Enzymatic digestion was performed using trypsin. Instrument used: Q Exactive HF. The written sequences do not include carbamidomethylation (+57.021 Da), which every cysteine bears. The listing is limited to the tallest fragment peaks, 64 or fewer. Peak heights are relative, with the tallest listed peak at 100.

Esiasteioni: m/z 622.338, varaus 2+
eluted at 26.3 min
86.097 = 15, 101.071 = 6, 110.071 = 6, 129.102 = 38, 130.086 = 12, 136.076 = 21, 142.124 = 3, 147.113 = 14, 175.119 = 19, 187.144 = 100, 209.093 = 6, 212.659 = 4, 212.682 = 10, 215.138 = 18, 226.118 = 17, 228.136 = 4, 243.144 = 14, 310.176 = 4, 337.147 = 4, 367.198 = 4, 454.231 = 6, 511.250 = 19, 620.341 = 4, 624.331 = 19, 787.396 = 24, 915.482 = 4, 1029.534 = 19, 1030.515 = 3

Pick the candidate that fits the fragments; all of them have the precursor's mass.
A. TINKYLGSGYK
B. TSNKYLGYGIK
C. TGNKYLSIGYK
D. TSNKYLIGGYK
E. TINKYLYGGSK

A, TINKYLGSGYK.

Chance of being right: 99%
Peak annotations: 86.097: imm L/I, 129.102: y1-H2O, 130.086: y1-NH3, 136.076: imm Y, 147.113: y1, 187.144: a2, 215.138: b2, 228.136: internal IN, 243.144: internal NK, 310.176: y2, 367.198: y3, 454.231: y4, 511.250: y5, 620.341: b5, 624.331: y6, 787.396: y7, 915.482: y8, 1029.534: y9